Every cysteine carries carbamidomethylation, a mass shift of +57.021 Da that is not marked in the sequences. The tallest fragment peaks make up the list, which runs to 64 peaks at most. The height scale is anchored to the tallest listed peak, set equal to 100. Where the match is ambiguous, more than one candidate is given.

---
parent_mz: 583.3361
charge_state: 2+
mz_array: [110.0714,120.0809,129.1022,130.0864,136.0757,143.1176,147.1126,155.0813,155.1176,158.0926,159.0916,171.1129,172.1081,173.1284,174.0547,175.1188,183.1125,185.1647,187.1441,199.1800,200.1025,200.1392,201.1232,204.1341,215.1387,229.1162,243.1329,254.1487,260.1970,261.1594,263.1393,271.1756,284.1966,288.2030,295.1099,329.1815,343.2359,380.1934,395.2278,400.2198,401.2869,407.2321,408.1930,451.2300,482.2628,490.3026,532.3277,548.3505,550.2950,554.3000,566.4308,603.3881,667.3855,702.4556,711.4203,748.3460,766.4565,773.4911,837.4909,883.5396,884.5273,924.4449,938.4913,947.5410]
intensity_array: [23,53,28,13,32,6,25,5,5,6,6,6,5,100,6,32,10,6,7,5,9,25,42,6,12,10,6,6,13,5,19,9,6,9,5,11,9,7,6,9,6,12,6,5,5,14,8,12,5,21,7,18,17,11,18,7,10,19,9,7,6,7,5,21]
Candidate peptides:
1) SLQAVLFM(ox)LK: almost certain
Chemical formula: C54H92N12O14S
Mass error: -0.0 ppm
Matched intensity: 58%
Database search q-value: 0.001
Precursor neutral mass: 1164.658 Da
Fragment assignments:
ion	m/z
y1	147.1126
y2	260.1970
y3	407.2321
y4	554.3000
y5	667.3855
y6	766.4565
y7	837.4909
b2	201.1232
b3	329.1815
b4	400.2198
y1-H2O	129.1022
y1-NH3	130.0864
y3-CH4SO	343.2359
y4-CH4SO	490.3026
y5-CH4SO	603.3881
y6-CH4SO	702.4556
y7-CH4SO	773.4911
b2-H2O	183.1125
b5-NH3	482.2628
a2	173.1284
int. AV-CO	143.1176
int. AV	171.1129
int. QA-CO	172.1081
int. QA	200.1025
int. LF	261.1594
int. AVL	284.1966
int. FM(ox)	295.1099
int. LFM(ox)	408.1930
immonium F	120.0809

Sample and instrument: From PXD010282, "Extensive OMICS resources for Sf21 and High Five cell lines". Species in the dataset: Spodoptera frugiperda and Trichoplusia ni. Experimental condition: strain: Sf21; material: cells; extract: tryptic peptides, high pH reversed-phase prefractionated; method: MaxQuant Andromeda peak list, HCD FTMS. enzyme=trypsin. Peaks come from MaxQuant's processed lists, in which most multiply charged fragments are given as 1+.